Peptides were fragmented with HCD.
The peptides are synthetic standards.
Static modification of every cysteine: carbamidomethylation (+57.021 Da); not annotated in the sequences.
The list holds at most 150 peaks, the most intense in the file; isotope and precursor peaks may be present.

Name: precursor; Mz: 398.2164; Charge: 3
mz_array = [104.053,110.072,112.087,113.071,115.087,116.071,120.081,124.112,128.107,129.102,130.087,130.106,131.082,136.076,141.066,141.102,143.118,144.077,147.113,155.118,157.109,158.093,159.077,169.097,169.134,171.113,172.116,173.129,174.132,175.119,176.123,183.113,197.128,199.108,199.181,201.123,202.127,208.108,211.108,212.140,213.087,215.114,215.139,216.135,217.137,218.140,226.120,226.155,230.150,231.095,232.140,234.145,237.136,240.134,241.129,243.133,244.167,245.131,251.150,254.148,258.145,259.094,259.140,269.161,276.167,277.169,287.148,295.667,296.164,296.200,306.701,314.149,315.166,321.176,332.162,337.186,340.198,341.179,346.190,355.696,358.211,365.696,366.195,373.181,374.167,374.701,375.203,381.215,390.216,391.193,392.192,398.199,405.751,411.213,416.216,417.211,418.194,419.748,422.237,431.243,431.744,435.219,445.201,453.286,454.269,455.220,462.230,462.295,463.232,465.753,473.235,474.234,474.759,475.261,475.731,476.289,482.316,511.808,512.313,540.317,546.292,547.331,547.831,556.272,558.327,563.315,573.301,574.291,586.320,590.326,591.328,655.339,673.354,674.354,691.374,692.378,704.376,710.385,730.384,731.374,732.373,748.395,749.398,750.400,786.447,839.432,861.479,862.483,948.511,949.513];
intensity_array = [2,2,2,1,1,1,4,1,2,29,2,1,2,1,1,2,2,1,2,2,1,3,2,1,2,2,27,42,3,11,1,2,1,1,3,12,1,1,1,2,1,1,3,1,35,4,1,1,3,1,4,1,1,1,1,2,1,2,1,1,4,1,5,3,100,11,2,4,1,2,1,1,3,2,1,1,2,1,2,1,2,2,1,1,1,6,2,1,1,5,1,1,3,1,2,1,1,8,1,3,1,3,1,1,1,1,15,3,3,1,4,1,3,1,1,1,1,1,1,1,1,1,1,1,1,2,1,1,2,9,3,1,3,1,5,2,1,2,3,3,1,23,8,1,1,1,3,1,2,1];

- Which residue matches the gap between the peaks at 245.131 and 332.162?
  The interval measures 87.031 and matches serine (S), residue mass 87.032.

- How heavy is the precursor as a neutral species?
  1191.627 Da, obtained as 3 × (m/z − 1.00728).

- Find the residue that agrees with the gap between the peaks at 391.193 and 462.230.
  The interval measures 71.037 and matches alanine (A), residue mass 71.037.

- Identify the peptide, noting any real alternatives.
    MLSLGTKADTR 99%

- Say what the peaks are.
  [(104.053, "imm M"), (112.087, "imm R-NH3"), (131.082, "internal GT-CO"), (141.066, "internal GT-H2O"), (143.118, "internal LG-CO"), (157.109, "y1-H2O"), (158.093, "y1-NH3"), (159.077, "internal GT"), (171.113, "internal LG"), (173.129, "internal LS-CO"), (174.132, "internal LS-CO iso1"), (175.119, "y1"), (176.123, "y1 iso1"), (183.113, "internal LS-H2O"), (201.123, "internal LS"), (202.127, "internal LS iso1"), (212.140, "internal TK-H2O"), (217.137, "a2"), (218.140, "a2 iso1"), (230.150, "internal TK"), (240.134, "internal SLG-H2O"), (245.131, "b2"), (258.145, "internal SLG"), (259.140, "y2-NH3"), (276.167, "y2"), (277.169, "y2 iso1"), (295.667, "y5++"), (315.166, "internal KAD"), (332.162, "b3"), (337.186, "y6-H2O++"), (346.190, "y6++"), (358.211, "internal GTKA"), (365.696, "y7-H2O++"), (366.195, "y7-H2O++ iso1"), (373.181, "y3-H2O"), (374.167, "y3-NH3"), (374.701, "y7++"), (375.203, "y7++ iso1"), (391.193, "y3"), (416.216, "internal TKAD"), (422.237, "y8-H2O++"), (431.243, "y8++"), (431.744, "y8++ iso1"), (445.201, "y4-NH3"), (462.230, "y4"), (463.232, "y4 iso1"), (465.753, "y9-H2O++"), (474.759, "y9++"), (475.261, "y9++ iso1"), (573.301, "y5-NH3"), (590.326, "y5"), (591.328, "y5 iso1"), (691.374, "y6"), (692.378, "y6 iso1"), (730.384, "y7-H2O"), (731.374, "y7-NH3"), (732.373, "y7-NH3 iso1"), (748.395, "y7"), (749.398, "y7 iso1"), (750.400, "y7 iso2"), (861.479, "y8"), (862.483, "y8 iso1"), (948.511, "y9"), (949.513, "y9 iso1")]

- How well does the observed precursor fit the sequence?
  Using the theoretical m/z of 398.2167, one obtains an error of -0.7 ppm.